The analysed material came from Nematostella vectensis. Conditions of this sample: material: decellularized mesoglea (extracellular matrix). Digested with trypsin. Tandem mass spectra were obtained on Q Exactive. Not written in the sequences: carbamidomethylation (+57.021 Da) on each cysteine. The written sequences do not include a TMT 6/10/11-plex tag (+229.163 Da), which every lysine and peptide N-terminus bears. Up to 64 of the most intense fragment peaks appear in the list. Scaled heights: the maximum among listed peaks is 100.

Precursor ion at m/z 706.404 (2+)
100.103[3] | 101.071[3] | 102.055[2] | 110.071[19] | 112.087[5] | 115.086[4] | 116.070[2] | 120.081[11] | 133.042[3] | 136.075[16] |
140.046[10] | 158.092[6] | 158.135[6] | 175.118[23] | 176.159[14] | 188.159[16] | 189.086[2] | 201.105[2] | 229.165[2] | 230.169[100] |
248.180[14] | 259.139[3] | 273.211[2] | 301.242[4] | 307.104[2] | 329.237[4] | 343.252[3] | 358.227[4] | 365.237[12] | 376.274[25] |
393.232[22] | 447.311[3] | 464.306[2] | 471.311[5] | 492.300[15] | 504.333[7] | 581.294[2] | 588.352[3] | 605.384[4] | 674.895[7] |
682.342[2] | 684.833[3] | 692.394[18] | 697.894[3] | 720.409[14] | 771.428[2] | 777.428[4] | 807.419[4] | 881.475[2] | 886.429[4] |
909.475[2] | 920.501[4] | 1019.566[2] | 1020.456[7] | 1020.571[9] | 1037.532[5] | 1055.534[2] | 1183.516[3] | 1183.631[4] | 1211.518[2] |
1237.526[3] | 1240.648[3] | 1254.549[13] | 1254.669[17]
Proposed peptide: YVIDGMQK
Est. probability: 99%
Also possible: nothing close
Mods: only the fixed ones; Theoretical neutral mass: 1410.7947 Da; Share of listed intensity explained: 48%; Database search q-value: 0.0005; Protein: Ubiquitin carboxyl-terminal hydrolase (NEMVEDRAFT_v1g132003, A7SU92); Protein positions: 185-192; Measured neutral mass: 1410.793 Da
Peak labels: 101.071 imm Q | 136.075 imm Y | 230.169 tag ion | 365.237 a1 | 376.274 y1 | 393.232 b1 | 464.306 a2 | 492.300 b2 | 504.333 y2 | 605.384 b3 | 692.394 y4 | 697.894 parent-NH3++ | 720.409 b4 | 777.428 b5 | 807.419 y5 | 920.501 y6 | 1019.566 y7